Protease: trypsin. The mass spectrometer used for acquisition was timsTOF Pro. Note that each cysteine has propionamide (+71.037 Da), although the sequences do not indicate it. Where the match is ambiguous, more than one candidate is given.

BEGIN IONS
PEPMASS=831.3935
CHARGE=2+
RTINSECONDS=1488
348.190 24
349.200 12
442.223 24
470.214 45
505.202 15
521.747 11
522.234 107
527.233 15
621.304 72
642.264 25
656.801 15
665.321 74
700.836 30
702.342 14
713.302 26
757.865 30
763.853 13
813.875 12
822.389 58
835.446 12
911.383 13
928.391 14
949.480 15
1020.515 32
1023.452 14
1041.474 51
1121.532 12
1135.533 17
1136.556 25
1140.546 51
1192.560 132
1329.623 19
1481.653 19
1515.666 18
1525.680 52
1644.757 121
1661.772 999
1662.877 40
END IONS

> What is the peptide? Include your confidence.
1) FNAHGDANTIVCNSK (0.99)

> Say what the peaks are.
y3+: 348.19
y4+: 522.23
y5+: 621.30
y7+: 835.45
y8+: 949.48
y9+: 1020.52
y10+: 1135.53
y11+: 1192.56
y12+: 1329.62
y12++: 665.32
y13++: 700.84
y14++: 757.87
b4+: 470.21
b5+: 527.23
b6+: 642.26
b7+: 713.30
b9+: 928.39
b10+: 1041.47
b11+: 1140.55
b14+: 1515.67
y4-NH3+: 505.20
y12-NH3++: 656.80
b10-H2O+: 1023.45
a4+: 442.22
p-H2O++: 822.39
p+: 1661.77

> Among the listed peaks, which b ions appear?
b4, b5, b6, b7, b9, b10, b11 and b14.

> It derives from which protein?
Galectin-1 (LGALS1, P09382), residues 50 to 64.